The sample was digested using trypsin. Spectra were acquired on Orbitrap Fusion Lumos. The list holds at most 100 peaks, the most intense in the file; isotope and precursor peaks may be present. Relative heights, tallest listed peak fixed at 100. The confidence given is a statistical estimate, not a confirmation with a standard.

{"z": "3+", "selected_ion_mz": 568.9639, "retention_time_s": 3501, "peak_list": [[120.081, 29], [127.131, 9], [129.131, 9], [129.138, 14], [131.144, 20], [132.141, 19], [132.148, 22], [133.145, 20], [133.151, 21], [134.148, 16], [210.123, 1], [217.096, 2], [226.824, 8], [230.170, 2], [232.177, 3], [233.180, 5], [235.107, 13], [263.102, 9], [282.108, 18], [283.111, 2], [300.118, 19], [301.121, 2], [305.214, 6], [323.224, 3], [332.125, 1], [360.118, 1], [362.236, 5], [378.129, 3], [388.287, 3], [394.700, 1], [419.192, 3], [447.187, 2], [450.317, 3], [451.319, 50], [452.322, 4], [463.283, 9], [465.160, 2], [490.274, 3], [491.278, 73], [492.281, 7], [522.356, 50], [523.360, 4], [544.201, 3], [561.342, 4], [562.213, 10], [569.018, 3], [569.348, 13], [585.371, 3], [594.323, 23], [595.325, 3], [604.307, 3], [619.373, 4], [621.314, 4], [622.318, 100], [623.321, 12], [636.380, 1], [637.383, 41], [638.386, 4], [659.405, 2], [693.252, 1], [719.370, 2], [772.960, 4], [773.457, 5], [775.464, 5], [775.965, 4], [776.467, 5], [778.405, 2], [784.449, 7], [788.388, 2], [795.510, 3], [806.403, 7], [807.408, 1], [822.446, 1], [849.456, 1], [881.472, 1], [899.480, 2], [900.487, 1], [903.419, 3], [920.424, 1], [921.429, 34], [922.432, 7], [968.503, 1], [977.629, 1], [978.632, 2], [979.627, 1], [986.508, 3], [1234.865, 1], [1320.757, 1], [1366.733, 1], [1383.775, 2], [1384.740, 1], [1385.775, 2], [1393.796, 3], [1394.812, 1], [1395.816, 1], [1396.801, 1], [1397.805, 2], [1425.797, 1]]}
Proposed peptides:
1) (tmtpro)-GEMPSDFDAK(tmtpro) [very high]
Chemical formula: C62[13C]14H119N13[15N]4O24S | Calculated mass: 1703.8686 Da | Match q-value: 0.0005 | Order not shown by the fragments: none
Marked peaks:
b3 622.318
b2 491.278
y1 451.319
y2 522.356
y3 637.383
b6 921.429
immonium F 120.081
a3 594.323
tag reporter 132.148
tag reporter 133.151
tag reporter 133.145
tag reporter 131.144
tag reporter 132.141
PSD internal 300.118
PSD-H2O internal 282.108
tag reporter 134.148
tag reporter 129.138
DF-CO internal 235.107
b3 iso1 623.321
PSDFD internal 562.213
DF internal 263.102
tag reporter 127.131
a2 463.283
tag reporter 129.131
y4 784.449
b6 iso1 922.432
b2 iso1 492.281
b5 806.403
intact tag 305.214
b1 362.236
y3 iso1 638.386
y2 iso1 523.360
y3-H2O 619.373
y1 iso1 452.322
y6 986.508
a3 iso1 595.325
b6-H2O 903.419
b3-H2O 604.307
DFD internal 378.129
b5-H2O 788.388
y5 899.480
PSDF internal 447.187
SDFD internal 465.160
a5 778.405
b4 719.370
PSD internal iso1 301.121
PSD-H2O internal iso1 283.111
y6-H2O 968.503
b5 iso1 807.408
y5 iso1 900.487
y5-H2O 881.472